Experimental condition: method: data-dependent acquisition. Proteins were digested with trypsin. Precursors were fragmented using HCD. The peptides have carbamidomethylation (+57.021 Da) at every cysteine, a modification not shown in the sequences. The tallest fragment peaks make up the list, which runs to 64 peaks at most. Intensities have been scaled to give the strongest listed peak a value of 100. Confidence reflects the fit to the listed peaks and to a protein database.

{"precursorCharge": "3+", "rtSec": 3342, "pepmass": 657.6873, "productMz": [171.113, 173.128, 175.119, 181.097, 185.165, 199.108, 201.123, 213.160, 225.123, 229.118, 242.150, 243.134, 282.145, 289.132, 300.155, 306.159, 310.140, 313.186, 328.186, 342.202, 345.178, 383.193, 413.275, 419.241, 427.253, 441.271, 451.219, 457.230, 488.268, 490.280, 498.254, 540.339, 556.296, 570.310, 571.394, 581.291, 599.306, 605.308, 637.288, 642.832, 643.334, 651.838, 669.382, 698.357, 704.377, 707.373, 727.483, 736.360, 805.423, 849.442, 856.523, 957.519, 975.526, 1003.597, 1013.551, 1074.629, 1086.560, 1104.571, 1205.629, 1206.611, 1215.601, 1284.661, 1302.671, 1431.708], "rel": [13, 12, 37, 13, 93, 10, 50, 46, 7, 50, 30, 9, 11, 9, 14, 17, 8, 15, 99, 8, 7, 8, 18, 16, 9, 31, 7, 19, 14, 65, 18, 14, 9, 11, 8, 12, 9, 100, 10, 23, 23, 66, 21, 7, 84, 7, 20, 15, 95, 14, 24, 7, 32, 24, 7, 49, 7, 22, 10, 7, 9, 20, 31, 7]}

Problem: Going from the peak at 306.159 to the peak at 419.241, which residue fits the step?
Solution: Measured gap 113.082 versus residue mass 113.084: a match to leucine or isoleucine (L/I).

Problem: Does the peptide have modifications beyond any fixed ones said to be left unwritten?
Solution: Yes, the following: acetylation on K10.

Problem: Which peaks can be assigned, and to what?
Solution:
y1 175.119
y2 306.159
y3 419.241
y4 490.280
y5 605.308
y6 704.377
y7 805.423
y8 975.526
y8 2+ 488.268
y9 1104.571
y11 1302.671
y11 2+ 651.838
y12 1431.708
b2 213.160
b3 328.186
b4 441.271
b5 540.339
b6 669.382
y2-NH3 289.132
y8-H2O 957.519
y9-H2O 1086.560
y11-H2O 1284.661
y11-H2O 2+ 642.832
a2 185.165
a4 413.275
internal-PT-CO 171.113
internal-TV-CO 173.128
internal-PT-H2O 181.097
internal-PT 199.108
internal-TV 201.123
internal-DI 229.118
internal-EK[+42.0106]-H2O 282.145
internal-EK[+42.0106] 300.155
internal-IVE 342.202
internal-VDIV 427.253
internal-DIVE 457.230
internal-PTEK[+42.0106] 498.254
internal-PTEK[+42.0106]T 599.306
y11-H2O 2+ 13C 643.334

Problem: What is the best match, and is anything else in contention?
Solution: LVDIVEPTEK[+42.0106]TVDALMR [very likely, 90%]

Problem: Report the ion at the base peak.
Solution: The identity of the m/z 605.308 peak is y5: the last 5 residues (DALMR), charge 1+.

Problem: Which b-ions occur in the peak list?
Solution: b2, b3, b4, b5 and b6.

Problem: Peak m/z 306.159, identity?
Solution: That's y2 at m/z 306.159, in other words the last 2 residues (MR), charge 1+.

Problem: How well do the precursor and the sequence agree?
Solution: Calculation gives m/z 657.6871, hence an error of +0.3 ppm.